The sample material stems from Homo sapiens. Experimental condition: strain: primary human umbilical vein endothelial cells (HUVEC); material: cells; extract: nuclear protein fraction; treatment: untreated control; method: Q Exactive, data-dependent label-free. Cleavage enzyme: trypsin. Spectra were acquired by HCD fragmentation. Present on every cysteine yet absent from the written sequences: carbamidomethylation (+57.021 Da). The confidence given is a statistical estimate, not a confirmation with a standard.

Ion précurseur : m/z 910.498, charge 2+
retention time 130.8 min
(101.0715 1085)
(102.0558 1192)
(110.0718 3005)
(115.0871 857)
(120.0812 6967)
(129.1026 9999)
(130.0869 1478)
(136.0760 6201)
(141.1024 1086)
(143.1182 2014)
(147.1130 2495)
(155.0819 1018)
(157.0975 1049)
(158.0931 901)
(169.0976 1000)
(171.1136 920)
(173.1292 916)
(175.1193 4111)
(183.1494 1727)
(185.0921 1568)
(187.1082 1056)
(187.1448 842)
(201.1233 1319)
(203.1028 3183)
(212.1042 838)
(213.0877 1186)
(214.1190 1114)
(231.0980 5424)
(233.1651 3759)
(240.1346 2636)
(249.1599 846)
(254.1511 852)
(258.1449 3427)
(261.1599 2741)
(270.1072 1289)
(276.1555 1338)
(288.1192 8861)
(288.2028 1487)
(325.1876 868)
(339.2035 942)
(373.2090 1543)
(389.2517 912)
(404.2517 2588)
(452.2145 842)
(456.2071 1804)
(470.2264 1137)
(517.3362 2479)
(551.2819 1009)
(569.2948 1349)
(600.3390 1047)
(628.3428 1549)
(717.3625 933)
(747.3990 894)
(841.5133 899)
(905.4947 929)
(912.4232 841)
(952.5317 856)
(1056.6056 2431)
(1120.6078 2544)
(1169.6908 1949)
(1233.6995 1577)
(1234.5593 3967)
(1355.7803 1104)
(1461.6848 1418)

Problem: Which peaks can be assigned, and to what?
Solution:
  147.1130 y_1
  276.1555 y_2
  404.2517 y_3
  517.3362 y_4
  1120.6078 y_10
  1233.6995 y_11
  231.0980 b_2
  288.1192 b_3
  129.1026 y_1-H2O
  130.0869 y_1-NH3
  258.1449 y_2-H2O
  841.5133 y_8-CH4SO
  1056.6056 y_10-CH4SO
  1169.6908 y_11-CH4SO
  213.0877 b_2-H2O
  270.1072 b_3-H2O
  470.2264 b_5-H2O
  569.2948 b_6-H2O
  203.1028 a_2
  101.0715 imm(Q)
  102.0558 imm(E)

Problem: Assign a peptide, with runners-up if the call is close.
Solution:
1) TEGLSVLSQAM[Oxidation]AVIKEK: 99%

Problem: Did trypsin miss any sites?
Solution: 1, namely after K15.